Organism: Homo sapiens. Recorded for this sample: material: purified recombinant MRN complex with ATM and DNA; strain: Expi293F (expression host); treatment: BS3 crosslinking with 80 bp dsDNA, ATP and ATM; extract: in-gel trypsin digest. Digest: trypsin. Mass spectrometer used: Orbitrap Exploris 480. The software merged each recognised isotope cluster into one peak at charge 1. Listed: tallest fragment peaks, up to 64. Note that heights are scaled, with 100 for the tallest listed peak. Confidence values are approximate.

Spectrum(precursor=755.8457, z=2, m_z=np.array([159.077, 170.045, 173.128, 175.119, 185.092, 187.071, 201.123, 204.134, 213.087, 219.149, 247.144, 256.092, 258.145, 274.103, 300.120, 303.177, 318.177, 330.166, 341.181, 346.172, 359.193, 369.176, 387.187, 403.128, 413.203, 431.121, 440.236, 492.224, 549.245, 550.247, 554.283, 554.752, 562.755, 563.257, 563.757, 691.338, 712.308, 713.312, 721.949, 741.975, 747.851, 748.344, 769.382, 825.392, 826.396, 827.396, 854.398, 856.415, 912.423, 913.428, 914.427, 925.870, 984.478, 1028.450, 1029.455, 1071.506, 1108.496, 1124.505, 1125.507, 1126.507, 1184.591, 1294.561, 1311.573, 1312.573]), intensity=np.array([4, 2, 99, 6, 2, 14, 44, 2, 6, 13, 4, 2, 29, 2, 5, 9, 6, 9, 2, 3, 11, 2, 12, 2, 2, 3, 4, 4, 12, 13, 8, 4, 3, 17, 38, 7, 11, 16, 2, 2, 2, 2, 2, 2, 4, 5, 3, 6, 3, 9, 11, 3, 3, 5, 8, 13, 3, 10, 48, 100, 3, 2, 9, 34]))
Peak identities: 204.134 = y2; 318.177 = y4; 492.224 = y5; 549.245 = y6; 712.308 = y7; 825.392 = y8; 413.203 = y8++; 912.423 = y9; 1124.505 = y11; 562.755 = y11++; 201.123 = b2; 258.145 = b3; 387.187 = b4; 369.176 = b4-H2O; 173.128 = a2; 359.193 = a4; 300.120 = int PDS
Best candidate: SIGEPDSLYGC[Propionamide]GGGK, probability 90%
Modified residues: propionamide on C11
Molecular formula: C63H99N17O24S
Mass error: -0.1 ppm
Matched intensity: 35%
Bonds covered: 10 of 14
Observed mass: 1509.677 Da
Residues whose order the peaks leave open: S1-I2, P5-D6, G14-K15